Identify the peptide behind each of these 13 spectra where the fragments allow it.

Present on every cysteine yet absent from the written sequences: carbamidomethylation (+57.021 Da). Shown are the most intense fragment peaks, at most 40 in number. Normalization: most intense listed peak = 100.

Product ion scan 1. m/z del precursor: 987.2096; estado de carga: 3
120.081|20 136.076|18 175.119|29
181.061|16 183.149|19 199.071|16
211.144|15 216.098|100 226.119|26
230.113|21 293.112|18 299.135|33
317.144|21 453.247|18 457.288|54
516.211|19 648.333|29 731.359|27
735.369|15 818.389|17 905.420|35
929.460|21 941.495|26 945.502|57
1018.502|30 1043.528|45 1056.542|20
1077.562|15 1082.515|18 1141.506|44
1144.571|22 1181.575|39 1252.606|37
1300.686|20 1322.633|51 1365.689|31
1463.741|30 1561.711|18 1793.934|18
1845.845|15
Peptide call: no reliable match

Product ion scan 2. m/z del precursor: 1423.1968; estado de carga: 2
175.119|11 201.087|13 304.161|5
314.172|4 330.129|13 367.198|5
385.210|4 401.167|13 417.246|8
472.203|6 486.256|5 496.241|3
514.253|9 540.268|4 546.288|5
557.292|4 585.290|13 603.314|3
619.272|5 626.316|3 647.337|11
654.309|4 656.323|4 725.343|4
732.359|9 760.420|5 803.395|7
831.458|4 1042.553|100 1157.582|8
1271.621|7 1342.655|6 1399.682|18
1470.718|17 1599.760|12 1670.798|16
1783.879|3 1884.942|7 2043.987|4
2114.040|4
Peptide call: AEEALAFASATLAEAGANDPNALTELER
Confidence: 99%
Peak annotations:
y1+ 175.119
b2+ 201.087
y2+ 304.161
int(EAL) 314.172
b3+ 330.129
int(EALA) 385.210
b4+ 401.167
y3+ 417.246
a5+ 486.256
b5-H2O+ 496.241
b5+ 514.253
y4+ 546.288
a6+ 557.292
b6+ 585.290
int(PNALTE) 626.316
y5+ 647.337
b7+ 732.359
y6+ 760.420
b8+ 803.395
y7+ 831.458
y9+ 1042.553
y10+ 1157.582
y11+ 1271.621
y12+ 1342.655
y13+ 1399.682
y14+ 1470.718
y15+ 1599.760
y16+ 1670.798
y17+ 1783.879
y18+ 1884.942
y21+ 2114.040

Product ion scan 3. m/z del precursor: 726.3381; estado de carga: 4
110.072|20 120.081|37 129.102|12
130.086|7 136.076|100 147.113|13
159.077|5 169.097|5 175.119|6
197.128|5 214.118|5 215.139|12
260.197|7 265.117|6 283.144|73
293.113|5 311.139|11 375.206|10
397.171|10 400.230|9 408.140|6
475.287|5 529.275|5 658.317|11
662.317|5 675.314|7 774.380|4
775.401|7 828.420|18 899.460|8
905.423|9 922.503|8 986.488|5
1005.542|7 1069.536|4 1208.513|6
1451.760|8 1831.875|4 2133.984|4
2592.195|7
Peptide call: YFSAVNSHTSGEELSSHM(ox)SFNVGSALK
Confidence: 90%
Peak annotations:
imm. H 110.072
imm. F 120.081
y1-H2O+ 129.102
y1-NH3+ 130.086
imm. Y 136.076
y1+ 147.113
int(SA) 159.077
int(VN) 214.118
y2+ 260.197
a2+ 283.144
b2+ 311.139
y5+ 475.287
y9+ 922.503
y10-CH4SO+ 1005.542
y10+ 1069.536
y18-CH4SO+ 1831.875
y20+ 2133.984
y25+ 2592.195

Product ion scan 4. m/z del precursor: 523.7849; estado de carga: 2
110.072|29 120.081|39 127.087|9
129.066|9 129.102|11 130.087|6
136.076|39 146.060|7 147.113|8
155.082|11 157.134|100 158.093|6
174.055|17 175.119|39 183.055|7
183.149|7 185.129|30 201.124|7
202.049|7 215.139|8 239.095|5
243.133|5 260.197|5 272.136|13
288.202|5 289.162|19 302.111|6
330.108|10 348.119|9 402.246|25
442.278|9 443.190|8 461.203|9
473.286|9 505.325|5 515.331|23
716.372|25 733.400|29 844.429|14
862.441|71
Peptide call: no confident match

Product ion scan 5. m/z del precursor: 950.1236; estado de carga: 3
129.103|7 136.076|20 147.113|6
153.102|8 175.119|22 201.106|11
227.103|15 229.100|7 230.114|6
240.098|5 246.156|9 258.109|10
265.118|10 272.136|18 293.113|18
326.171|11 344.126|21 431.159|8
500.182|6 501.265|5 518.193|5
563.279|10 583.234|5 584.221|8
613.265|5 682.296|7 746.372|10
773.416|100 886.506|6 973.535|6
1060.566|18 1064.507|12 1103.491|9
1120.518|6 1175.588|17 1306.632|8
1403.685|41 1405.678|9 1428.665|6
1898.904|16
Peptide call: QEVEDVKYEPEVPMDSSIPLSSVDR
Confidence: 90%
Peak annotations:
imm. Y 136.076
y1+ 175.119
int(PM-CO) 201.106
int(EP) 227.103
int(PM) 229.100
a2+ 230.114
b2-H2O+ 240.098
b2+ 258.109
int(YE-CO) 265.118
y2-H2O+ 272.136
int(YE) 293.113
int(PEV) 326.171
int(PMD) 344.126
int(PMDS) 431.159
int(PMDSS) 518.193
y5+ 563.279
b5-H2O+ 583.234
b5-NH3+ 584.221
y7+ 773.416
y8+ 886.506
y9+ 973.535
y10+ 1060.566
b9-NH3+ 1103.491
b9+ 1120.518
y11+ 1175.588
y12+ 1306.632
y13+ 1403.685
b12-NH3+ 1428.665

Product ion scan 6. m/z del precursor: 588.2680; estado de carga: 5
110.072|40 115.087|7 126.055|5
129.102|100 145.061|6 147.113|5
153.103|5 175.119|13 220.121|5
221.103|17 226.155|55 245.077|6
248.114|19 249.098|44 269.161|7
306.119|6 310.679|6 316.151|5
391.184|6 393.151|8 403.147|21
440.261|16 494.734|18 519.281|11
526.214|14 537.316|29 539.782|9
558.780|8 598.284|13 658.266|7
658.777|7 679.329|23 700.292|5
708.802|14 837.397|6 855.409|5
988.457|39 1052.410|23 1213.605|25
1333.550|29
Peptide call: QHGSEGDSDRPPSTEGSPKPEQDKKED
Confidence: 60%
Peak annotations:
imm. H 110.072
int(GS) 145.061
int(PK) 226.155
y2-H2O+ 245.077
b2-H2O+ 248.114
b2-NH3+ 249.098
b3-NH3+ 306.119
y3+ 391.184
b4-NH3+ 393.151
y8++ 494.734
y4+ 519.281
b10-H2O++ 526.214
y9++ 558.780
int(PEQDK) 598.284
y12++ 679.329
y8+ 988.457
b10-NH3+ 1052.410
y10+ 1213.605
b13-NH3+ 1333.550

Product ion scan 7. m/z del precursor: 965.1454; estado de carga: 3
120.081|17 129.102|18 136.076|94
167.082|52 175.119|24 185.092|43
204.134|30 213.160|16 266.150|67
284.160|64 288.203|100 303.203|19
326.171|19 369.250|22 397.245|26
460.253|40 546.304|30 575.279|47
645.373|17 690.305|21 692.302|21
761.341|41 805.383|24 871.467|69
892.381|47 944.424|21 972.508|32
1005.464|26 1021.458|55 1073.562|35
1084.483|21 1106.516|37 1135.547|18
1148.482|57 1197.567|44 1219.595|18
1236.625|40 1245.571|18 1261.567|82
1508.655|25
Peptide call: GM(ox)PVHFNYDAIPSVIYTTPEVGWVGK
Confidence: 90%
Peak annotations:
imm. F 120.081
y1-H2O+ 129.102
imm. Y 136.076
y2+ 204.134
int(PSV-H2O) 266.150
int(PSV) 284.160
y3+ 303.203
int(PEV) 326.171
int(IPSV) 397.245
y5+ 546.304
y6+ 645.373
y8+ 871.467
y9+ 972.508
y10+ 1073.562
b10-CH4SO+ 1084.483
b10+ 1148.482
b11-CH4SO+ 1197.567
y11-NH3+ 1219.595
y11+ 1236.625
b11+ 1261.567

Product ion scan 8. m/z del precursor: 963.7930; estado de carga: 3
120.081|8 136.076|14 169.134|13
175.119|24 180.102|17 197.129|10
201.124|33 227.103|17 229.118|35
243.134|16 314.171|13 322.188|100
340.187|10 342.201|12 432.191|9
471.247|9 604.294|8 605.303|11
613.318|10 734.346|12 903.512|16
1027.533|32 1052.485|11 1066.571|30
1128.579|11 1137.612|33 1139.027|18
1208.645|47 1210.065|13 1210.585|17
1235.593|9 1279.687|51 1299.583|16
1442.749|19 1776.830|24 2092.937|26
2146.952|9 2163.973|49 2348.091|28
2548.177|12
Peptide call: DILEAALANSDVFHADTTRDEAPDFR
Confidence: 99%
Peak annotations:
imm. F 120.081
y1+ 175.119
a2+ 201.124
b2+ 229.118
int(LE) 243.134
int(LEA) 314.171
y2+ 322.188
b3+ 342.201
b4+ 471.247
y10++ 604.294
y5+ 605.303
b6+ 613.318
y6+ 734.346
y20++ 1139.027
y22++ 1210.065
y15+ 1776.830
y18+ 2092.937
y19-NH3+ 2146.952
y19+ 2163.973
y21+ 2348.091
y23+ 2548.177

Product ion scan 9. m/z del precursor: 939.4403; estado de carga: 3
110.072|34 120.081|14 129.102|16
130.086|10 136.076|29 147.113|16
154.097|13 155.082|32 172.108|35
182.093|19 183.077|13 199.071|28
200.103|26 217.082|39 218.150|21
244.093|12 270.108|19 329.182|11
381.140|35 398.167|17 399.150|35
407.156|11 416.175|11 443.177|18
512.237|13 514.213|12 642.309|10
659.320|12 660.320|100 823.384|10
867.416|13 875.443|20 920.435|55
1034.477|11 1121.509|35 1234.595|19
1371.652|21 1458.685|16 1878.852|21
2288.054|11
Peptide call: QASEILNEYFYSHLSNPYPSEEAK
Confidence: 99%
Peak annotations:
imm. H 110.072
imm. F 120.081
y1-H2O+ 129.102
y1-NH3+ 130.086
imm. Y 136.076
y1+ 147.113
a2+ 172.108
b2-H2O+ 182.093
b2-NH3+ 183.077
int(SE-H2O) 199.071
b2+ 200.103
int(SE) 217.082
y2+ 218.150
int(NE) 244.093
b3-NH3+ 270.108
y3-H2O+ 329.182
b4-H2O+ 398.167
b4-NH3+ 399.150
int(NEY) 407.156
b4+ 416.175
int(PSEE) 443.177
b5-NH3+ 512.237
int(PSEEA) 514.213
y6-H2O+ 642.309
y6+ 660.320
y7+ 823.384
b8-H2O+ 867.416
y8+ 920.435
y9+ 1034.477
y10+ 1121.509
y11+ 1234.595
y12+ 1371.652
y13+ 1458.685
b16-H2O+ 1878.852
y19+ 2288.054

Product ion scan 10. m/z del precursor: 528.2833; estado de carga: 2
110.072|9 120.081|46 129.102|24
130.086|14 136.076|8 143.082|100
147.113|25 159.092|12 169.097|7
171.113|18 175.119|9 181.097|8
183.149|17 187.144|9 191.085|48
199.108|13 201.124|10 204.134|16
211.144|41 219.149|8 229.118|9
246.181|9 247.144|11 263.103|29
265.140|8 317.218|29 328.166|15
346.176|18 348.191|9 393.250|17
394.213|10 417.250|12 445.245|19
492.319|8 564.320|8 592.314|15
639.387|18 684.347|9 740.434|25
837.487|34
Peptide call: no confident match

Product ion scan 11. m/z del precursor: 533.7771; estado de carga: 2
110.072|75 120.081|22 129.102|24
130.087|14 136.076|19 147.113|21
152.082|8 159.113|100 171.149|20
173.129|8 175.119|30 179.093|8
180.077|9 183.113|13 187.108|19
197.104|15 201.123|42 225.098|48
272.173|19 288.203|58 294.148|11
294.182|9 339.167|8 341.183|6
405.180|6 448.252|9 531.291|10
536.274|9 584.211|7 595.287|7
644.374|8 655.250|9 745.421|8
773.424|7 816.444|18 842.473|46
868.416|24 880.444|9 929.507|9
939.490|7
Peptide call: SVGSTVIEM(ox)K
Confidence: 70%
Peak annotations:
y1-H2O+ 129.102
y1-NH3+ 130.087
y1+ 147.113
a2+ 159.113
b2+ 187.108
y2+ 294.148
y3-H2O+ 405.180
y4+ 536.274
y8-CH4SO+ 816.444
y8+ 880.444

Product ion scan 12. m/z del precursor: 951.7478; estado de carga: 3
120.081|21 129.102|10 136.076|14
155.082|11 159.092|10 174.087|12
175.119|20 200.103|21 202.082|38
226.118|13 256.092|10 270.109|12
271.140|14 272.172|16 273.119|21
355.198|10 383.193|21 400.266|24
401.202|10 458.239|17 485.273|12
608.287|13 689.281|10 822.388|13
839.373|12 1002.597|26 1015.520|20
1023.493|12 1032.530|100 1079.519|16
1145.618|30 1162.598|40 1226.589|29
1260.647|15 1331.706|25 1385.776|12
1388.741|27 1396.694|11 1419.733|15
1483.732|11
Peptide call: NSAQGDSDISSDDDWDLPLCFDKPR
Confidence: 90%
Peak annotations:
imm. F 120.081
imm. W 159.092
a2+ 174.087
y1+ 175.119
int(AQ) 200.103
b2+ 202.082
b3-NH3+ 256.092
y2+ 272.172
b3+ 273.119
y3+ 400.266
y6+ 822.388
y8+ 1032.530
y9+ 1145.618
y10+ 1260.647

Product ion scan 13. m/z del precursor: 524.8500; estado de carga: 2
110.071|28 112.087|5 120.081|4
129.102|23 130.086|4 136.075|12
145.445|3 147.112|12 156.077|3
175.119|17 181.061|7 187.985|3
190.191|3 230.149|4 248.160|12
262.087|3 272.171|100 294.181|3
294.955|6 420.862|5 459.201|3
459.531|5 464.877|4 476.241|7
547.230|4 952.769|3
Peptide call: none found

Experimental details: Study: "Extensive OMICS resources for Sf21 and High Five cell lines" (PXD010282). Species listed for the study: Spodoptera frugiperda and Trichoplusia ni. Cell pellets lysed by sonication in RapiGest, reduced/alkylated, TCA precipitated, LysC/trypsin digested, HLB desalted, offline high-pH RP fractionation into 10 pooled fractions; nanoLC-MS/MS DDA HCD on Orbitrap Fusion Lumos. Peptides were generated by digestion with trypsin. These are deconvoluted peaks, so an ion of higher charge, the precursor included, can appear at its 1+ m/z.